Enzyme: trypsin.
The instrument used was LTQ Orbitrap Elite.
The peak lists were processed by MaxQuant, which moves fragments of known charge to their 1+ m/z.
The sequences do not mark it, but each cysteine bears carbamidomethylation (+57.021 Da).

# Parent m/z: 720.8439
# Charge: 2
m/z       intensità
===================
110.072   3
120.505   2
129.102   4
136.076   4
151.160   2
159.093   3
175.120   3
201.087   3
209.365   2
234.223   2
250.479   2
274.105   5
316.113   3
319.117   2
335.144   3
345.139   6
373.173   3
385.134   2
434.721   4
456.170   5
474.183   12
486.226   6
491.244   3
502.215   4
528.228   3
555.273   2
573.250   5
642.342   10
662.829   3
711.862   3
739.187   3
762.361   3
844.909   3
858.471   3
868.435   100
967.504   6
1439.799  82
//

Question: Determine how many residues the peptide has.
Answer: Residue count: 13.

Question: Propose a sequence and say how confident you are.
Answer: ASDAEVPEPCLPR (0.99)

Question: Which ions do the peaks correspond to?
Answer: {"y(1) +R": 175.120, "y(5)": 642.342, "y(7) +PE": 868.435, "y(7)++": 434.721, "y(8) +V": 967.504, "b(3) +ASD": 274.105, "b(4) +A": 345.139, "b(5) +E": 474.183, "b(6) +V": 573.250, "b(5)-H2O": 456.170, "internal-AE": 201.087, "internal-DAE": 316.113}

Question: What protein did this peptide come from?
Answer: DNA-directed RNA polymerase, mitochondrial (POLRMT, O00411), residues 538 to 550.